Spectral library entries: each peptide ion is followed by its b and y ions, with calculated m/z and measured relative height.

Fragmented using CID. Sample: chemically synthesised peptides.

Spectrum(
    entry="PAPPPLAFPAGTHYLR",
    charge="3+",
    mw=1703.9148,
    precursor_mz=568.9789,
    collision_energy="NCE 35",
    mz_values=[804.4383,791.4450,768.9197,746.3944,720.3933,689.3729,671.8669,531.2800,457.7458],
    intensity_values=[5.9,5.9,100.0,5.9,23.5,11.8,5.9,5.9,17.6],
    assignment=["y15++","b8","y14++","y6","y13++","y5","y12++","y9++","y8++"]
)

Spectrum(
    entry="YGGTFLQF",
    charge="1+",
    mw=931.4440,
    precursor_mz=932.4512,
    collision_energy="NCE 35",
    mz_values=[769.3879,767.3723,712.3665,655.3450,639.3137,554.2973,526.2296,407.2289,379.1612,294.1448],
    intensity_values=[2.0,100.0,7.0,3.0,42.0,8.0,6.0,6.0,4.0,2.0],
    assignment=["y7","b7","y6","y5","b6","y4","b5","y3","b4","y2"]
)

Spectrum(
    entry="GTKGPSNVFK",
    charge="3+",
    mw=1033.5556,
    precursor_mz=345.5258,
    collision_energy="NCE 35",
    mz_values=[642.3206,594.3246,528.2776,507.2926,489.2744,444.7323,438.7505,393.2496,374.7030,371.1981,321.6639,294.1812,287.1714,264.6425,254.1499,221.1264,197.1284,159.0764,147.1128],
    intensity_values=[8.6,5.7,5.7,22.9,8.6,8.6,100.0,40.0,14.3,14.3,14.3,62.8,2.9,11.4,11.4,2.9,5.7,17.1,8.6],
    assignment=["b7","y5","b6","y4","y9++","b9++","y8++","y3","y7++","b8++","b7++","y2","b3","b6++","y4++","b5++","y3++","b2","y1"]
)

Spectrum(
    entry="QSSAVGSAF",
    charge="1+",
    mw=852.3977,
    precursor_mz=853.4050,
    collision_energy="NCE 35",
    mz_values=[725.3464,688.3260,638.3144,617.2889,551.2824,530.2569,480.2453,473.2354,381.1768,374.1670,303.1299],
    intensity_values=[3.5,100.0,20.9,31.4,15.1,12.8,43.0,50.0,10.5,5.8,1.2],
    assignment=["y8","b8","y7","b7","y6","b6","y5","b5","y4","b4","b3"]
)

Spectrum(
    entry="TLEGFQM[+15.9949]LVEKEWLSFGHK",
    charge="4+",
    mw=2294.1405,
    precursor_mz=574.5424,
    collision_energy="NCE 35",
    mz_values=[736.8984,732.0382,694.3436,688.3777,680.3564,651.3293,632.3222,630.8222,215.1390],
    intensity_values=[1.0,4.0,100.0,28.0,1.0,17.0,2.0,1.0,4.0],
    assignment=["y12++","y18+++","y17+++","y6","y11++","y16+++","y15+++","y10++","b2"]
)

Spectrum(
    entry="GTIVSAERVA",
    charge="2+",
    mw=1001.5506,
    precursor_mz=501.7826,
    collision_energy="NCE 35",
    mz_values=[913.5101,844.4887,814.4418,731.4046,658.3406,632.3362,545.3042,529.2980,474.2671,473.2718,458.2609,457.2587,422.7480,407.7245,371.2289,366.2060,345.2245,316.6718,273.1557,272.1605,189.1234,159.0764],
    intensity_values=[4.0,2.0,26.0,22.0,4.0,67.0,21.0,8.0,50.0,46.0,20.0,100.0,13.0,54.0,29.0,3.0,8.0,10.0,2.0,6.0,5.0,1.0],
    assignment=["b9","y8","b8","y7","b7","y6","y5","b6","y4","y9++","b5","b9++","y8++","b8++","b4","y7++","y3","y6++","y5++","b3","y2","b2"]
)

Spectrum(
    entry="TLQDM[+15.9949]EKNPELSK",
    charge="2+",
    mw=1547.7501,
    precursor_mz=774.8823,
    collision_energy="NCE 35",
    mz_values=[1402.6519,1334.6256,1315.6199,1206.5671,1202.5358,1091.5402,1073.4932,976.4404,944.5048,862.3975,815.4622,734.3026,724.3585,701.8296,687.3672,667.8165,605.2599,603.7872,601.7715,573.3243,546.2737,537.2502,488.7238,476.2715,472.7560,458.2245,431.7024,347.2289,343.1976,234.1448],
    intensity_values=[14.0,11.0,57.0,36.0,30.0,37.0,4.0,61.0,26.0,21.0,50.0,50.0,15.0,5.0,62.0,89.0,6.0,20.0,10.0,100.0,22.0,8.0,1.0,5.0,2.0,12.0,2.0,29.0,4.0,14.0],
    assignment=["b12","y11","b11","y10","b10","y9","b9","b8","y8","b7","y7","b6","y12++","b12++","y6","y11++","b5","y10++","b10++","y5","y9++","b9++","b8++","y4","y8++","b4","b7++","y3","b3","y2"]
)

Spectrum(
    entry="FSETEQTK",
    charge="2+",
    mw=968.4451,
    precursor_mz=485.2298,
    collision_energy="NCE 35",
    mz_values=[823.3469,822.3840,735.3519,722.2991,606.3093,594.2406,505.2617,465.1980,411.6956,376.2191,364.1503,248.1605,235.1077,147.1128],
    intensity_values=[12.9,29.0,100.0,2.1,48.4,3.2,14.0,6.5,2.1,7.5,6.5,7.5,40.9,2.1],
    assignment=["b7","y7","y6","b6","y5","b5","y4","b4","y7++","y3","b3","y2","b2","y1"]
)

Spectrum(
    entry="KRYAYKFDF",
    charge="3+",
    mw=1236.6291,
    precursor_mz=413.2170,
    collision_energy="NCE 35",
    mz_values=[719.3399,556.2766,555.2744,536.7823,519.3038,479.2689,477.2238,395.6921,360.1736,281.1132,166.0863],
    intensity_values=[13.0,13.0,26.1,100.0,8.7,13.0,4.3,13.0,4.3,4.3,47.8],
    assignment=["y5","y4","y8++","b8++","b4","b7++","y7++","y6++","y5++","y2","y1"]
)

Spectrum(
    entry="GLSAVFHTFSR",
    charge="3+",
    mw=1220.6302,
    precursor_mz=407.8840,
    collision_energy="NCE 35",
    mz_values=[526.2696,510.2671,482.7536,447.2350,428.2504,397.7008,258.1448,171.1128],
    intensity_values=[100.0,1.0,8.0,12.0,1.0,6.0,1.0,7.0],
    assignment=["y9++","y4","y8++","y7++","b5","y6++","b3","b2"]
)

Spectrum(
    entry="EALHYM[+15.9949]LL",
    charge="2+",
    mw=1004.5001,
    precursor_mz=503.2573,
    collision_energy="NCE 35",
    mz_values=[876.4648,874.4128,805.4277,761.3287,692.3436,614.2933,555.2847,451.2299,438.7360,437.7100,403.2175,392.2214,381.1680,346.6754,314.1711,245.1860,226.1186,201.0870],
    intensity_values=[13.9,62.5,22.2,51.4,6.9,9.7,8.3,8.3,6.9,100.0,2.8,5.6,6.9,1.4,1.4,48.6,4.2,11.1],
    assignment=["y7","b7","y6","b6","y5","b5","y4","b4","y7++","b7++","y6++","y3","b6++","y5++","b3","y2","b4++","b2"]
)

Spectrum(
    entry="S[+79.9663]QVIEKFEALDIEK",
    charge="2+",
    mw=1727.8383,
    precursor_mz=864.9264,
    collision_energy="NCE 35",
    mz_values=[1582.7400,1453.6974,1433.7886,1340.6134,1334.7202,1225.5864,1221.6361,1112.5023,1092.5935,1041.4652,964.4986,912.4227,817.4302,791.8737,781.4272,765.3542,727.3524,717.3979,688.3876,670.8103,667.8638,637.2593,617.3505,613.2969,611.3217,556.7548,546.8004,521.2363,508.2167,504.2664,456.7150,409.2187,395.1326,389.2395,296.0642,276.1554],
    intensity_values=[15.0,13.0,7.0,34.0,91.0,20.0,79.0,10.0,78.0,22.0,97.0,7.0,60.0,12.0,100.0,5.0,3.0,72.0,55.0,9.0,47.0,5.0,37.0,3.0,8.0,4.0,8.0,6.0,10.0,71.0,1.0,2.0,33.0,57.0,7.0,19.0],
    assignment=["b13","b12","y12","b11","y11","b10","y10","b9","y9","b8","y8","b7","y7","b13++","y13++","b6","b12++","y12++","y6","b11++","y11++","b5","y5","b10++","y10++","b9++","y9++","b8++","b4","y4","b7++","y7++","b3","y3","b2","y2"]
)

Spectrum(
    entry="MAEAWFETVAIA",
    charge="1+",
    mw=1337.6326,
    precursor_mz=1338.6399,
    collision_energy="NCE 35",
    mz_values=[1249.5922,1136.5081,1065.4709,966.4026,936.4825,865.3549,750.4033,736.3123],
    intensity_values=[100.0,45.0,37.0,3.0,3.0,5.0,2.0,2.0],
    assignment=["b11","b10","b9","b8","y8","b7","y7","b6"]
)

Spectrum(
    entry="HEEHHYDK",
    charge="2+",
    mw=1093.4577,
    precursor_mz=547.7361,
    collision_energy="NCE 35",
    mz_values=[957.4061,948.3595,833.3325,828.3635,699.3209,670.2692,562.2620,533.2103,479.2067,474.6834,425.2031,417.1699,396.1514,335.6382,267.1088,262.1397],
    intensity_values=[20.0,21.0,22.0,22.0,11.0,30.0,16.0,18.0,8.0,100.0,37.0,10.0,7.0,9.0,21.0,14.0],
    assignment=["y7","b7","b6","y6","y5","b5","y4","b4","y7++","b7++","y3","b6++","b3","b5++","b2","y2"]
)